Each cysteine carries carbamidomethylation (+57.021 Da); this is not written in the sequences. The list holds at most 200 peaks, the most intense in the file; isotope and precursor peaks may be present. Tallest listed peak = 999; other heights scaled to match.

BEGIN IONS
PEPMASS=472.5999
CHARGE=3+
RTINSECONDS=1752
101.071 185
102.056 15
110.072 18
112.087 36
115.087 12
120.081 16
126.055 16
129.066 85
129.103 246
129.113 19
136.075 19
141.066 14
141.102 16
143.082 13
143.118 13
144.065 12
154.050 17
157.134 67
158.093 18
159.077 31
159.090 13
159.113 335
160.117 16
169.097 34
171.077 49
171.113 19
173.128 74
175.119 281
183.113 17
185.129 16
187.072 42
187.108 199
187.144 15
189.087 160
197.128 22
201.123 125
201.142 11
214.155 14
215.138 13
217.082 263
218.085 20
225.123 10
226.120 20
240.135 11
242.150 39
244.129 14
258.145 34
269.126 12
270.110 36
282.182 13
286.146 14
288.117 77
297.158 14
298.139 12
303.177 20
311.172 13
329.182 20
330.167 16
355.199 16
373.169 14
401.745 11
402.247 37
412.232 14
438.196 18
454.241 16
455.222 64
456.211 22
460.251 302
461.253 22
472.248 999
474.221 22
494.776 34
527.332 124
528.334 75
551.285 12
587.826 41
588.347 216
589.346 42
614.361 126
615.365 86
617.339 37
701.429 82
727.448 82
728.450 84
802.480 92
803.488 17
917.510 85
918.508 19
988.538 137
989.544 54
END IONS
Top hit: GAISVADTIKPTSR 99%
Mass error: -0.1 ppm | Intensity explained: 34% | Backbone bonds with an ion: 10 of 13
Ion assignments: y1 +R = 175.119 | y4 +PTS = 460.251 | y5 +K = 588.347 | y6 +I = 701.429 | y7 +T = 802.480 | y7^2+ = 401.745 | y8 +D = 917.510 | y9 +A = 988.538 | y9^2+ = 494.776 | y11^2+ +SV = 587.826 | b2 +GA = 129.066 | b3 +I = 242.150 | b4 +S = 329.182 | y1-NH3 = 158.093 | b4-H2O = 311.172 | a2 = 101.071 | a3 = 214.155 | internal SVA-H2O = 240.135 | internal SVA = 258.145 | internal ADT-H2O = 270.110 | internal ADT = 288.117 | internal DTI = 330.167 | internal SVAD = 373.169 | R-NH3 immonium = 112.087 | R immonium = 129.113 | y4 13C = 461.253 | y5 13C = 589.346 | y7 13C = 803.488 | y8 13C = 918.508 | y9 13C = 989.544

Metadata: Source species: Microbacterium sp. Experimental condition: strain: HG3. Enzymatic digestion was performed using trypsin. Spectra from Q Exactive HF.